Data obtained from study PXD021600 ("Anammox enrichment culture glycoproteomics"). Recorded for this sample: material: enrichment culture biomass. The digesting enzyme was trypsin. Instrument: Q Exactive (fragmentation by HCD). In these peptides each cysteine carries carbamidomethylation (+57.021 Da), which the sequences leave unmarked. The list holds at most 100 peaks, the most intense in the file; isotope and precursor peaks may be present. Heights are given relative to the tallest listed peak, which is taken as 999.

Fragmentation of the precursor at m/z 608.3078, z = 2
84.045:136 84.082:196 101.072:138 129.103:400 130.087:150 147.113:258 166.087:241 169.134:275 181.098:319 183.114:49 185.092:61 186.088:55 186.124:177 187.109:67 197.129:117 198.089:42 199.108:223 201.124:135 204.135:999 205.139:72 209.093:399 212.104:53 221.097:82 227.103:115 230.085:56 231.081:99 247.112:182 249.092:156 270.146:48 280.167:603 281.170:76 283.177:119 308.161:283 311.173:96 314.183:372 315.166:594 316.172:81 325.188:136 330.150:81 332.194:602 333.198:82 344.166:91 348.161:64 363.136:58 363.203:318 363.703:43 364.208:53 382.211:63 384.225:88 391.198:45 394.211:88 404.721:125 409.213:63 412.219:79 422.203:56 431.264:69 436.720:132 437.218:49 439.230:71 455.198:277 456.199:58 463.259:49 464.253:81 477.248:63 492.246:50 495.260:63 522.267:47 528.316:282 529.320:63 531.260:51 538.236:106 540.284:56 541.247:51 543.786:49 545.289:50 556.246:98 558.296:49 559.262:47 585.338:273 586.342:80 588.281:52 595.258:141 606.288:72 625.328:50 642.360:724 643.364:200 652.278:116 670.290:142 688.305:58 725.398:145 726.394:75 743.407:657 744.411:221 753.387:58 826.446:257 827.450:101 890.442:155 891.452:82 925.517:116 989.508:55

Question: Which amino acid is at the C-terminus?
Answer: Lysine, i.e. K.

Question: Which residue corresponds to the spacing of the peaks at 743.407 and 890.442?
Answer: Peak-to-peak difference 147.035; matches methionine (M) with oxidation, residue mass 147.035.

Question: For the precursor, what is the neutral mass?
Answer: By the relation M = (m/z − 1.00728) × 2, M is 1214.601 Da.

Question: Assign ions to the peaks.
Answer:
- 147.113: y1 +K
- 204.135: y2 +G
- 332.194: y3 +Q
- 431.264: y4 +V
- 528.316: y5 +P
- 585.338: y6 +G
- 642.360: y7 +G
- 743.407: y8 +T
- 890.442: y9 +M[+15.9949]
- 989.508: y10 +V
- 495.260: y10^2+
- 543.786: y11^2+ +P
- 227.103: b2 +EP
- 688.305: b7
- 129.103: y1-18
- 130.087: y1-17
- 186.124: y2-18
- 187.109: y2-17
- 314.183: y3-18
- 315.166: y3-17
- 625.328: y7-17
- 725.398: y8-18
- 363.203: y8-18^2+
- 826.446: y9-64
- 436.720: y9-18^2+
- 925.517: y10-64
- 463.259: y10-64^2+
- 209.093: b2-18
- 308.161: b3-18
- 409.213: b4-64
- 455.198: b4-18
- 556.246: b5-18
- 670.290: b7-18
- 199.108: a2
- 169.134: int. PV-28
- 186.088: int. QG
- 197.129: int. PV
- 212.104: int. GGP
- 221.097: int. M[+15.9949]T-28
- 231.081: int. M[+15.9949]T-18
- 247.112: int. VM[+15.9949]
- 249.092: int. M[+15.9949]T
- 311.173: int. GGPV
- 325.188: int. PVQ
- 330.150: int. VM[+15.9949]T-18
- 344.166: int. PVM[+15.9949]
- 348.161: int. VM[+15.9949]T
- 363.136: int. M[+15.9949]TGG
- 382.211: int. GPVQ
- 84.045: imm(E-18)
- 84.082: imm(K-17)
- 101.072: imm(Q)
- 205.139: y2 iso1
- 316.172: y3-17 iso1
- 333.198: y3 iso1
- 363.703: y8-18^2+ iso1
- 437.218: y9-18^2+ iso1
- 456.199: b4-18 iso1
- 529.320: y5 iso1
- 586.342: y6 iso1
- 643.364: y7 iso1
- 744.411: y8 iso1
- 827.450: y9-64 iso1
- 891.452: y9 iso1

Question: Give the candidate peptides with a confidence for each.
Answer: EPVM[+15.9949]TGGPVQGK (prob. 99%)

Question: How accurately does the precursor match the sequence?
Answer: Calculated m/z: 608.3055; error: +3.7 ppm.

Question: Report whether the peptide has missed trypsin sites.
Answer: None present.

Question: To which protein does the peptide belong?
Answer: Hydrazine synthase subunit alpha (kuste2861, Q1Q0T2, Kuenenia stuttgartiensis), residues 28 to 39.

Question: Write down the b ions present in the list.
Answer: b2 and b7.